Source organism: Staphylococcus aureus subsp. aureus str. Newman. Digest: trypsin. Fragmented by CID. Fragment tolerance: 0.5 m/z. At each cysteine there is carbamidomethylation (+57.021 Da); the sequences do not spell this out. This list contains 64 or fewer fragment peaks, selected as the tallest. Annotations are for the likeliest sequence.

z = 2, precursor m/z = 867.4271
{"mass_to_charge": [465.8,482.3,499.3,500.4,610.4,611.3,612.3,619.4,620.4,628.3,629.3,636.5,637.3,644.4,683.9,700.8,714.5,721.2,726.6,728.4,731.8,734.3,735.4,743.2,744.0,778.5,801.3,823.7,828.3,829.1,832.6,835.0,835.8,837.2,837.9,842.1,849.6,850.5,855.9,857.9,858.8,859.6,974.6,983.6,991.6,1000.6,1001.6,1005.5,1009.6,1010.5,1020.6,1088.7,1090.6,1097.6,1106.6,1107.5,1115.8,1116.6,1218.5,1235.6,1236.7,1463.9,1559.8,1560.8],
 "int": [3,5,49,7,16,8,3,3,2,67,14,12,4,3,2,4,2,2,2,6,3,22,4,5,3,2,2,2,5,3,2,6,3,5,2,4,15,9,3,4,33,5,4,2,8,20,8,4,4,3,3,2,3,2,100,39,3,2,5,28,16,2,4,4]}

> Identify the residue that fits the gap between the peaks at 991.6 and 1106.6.
Here the gap is 115.0, a match for aspartate (D) with its residue mass of 115.0.

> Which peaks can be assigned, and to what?
499.3 y4
628.3 y5
743.2 y6
1000.6 y8
636.5 y10 2+
619.4 b5
734.3 b6
991.6 b8
1106.6 b9
1235.6 b10
1559.8 b13
482.3 y4-NH3
610.4 y5-H2O
983.6 y8-NH3
1097.6 y9-H2O
974.6 b8-NH3
1218.5 b10-NH3
858.8 prec-H2O 2+
500.4 y4 isotope
629.3 y5 isotope
735.4 b6 isotope
744.0 y6 isotope
1001.6 y8 isotope
1107.5 b9 isotope
1236.7 b10 isotope
1560.8 b13 isotope

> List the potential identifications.
GYLERDKEDEPLNR
How sure: 99%

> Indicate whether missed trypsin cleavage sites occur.
It contains 2, located after R5 and K7.

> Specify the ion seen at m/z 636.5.
For m/z 636.5, the assignment is y10 2+: the last 10 residues (RDKEDEPLNR), charge 2+.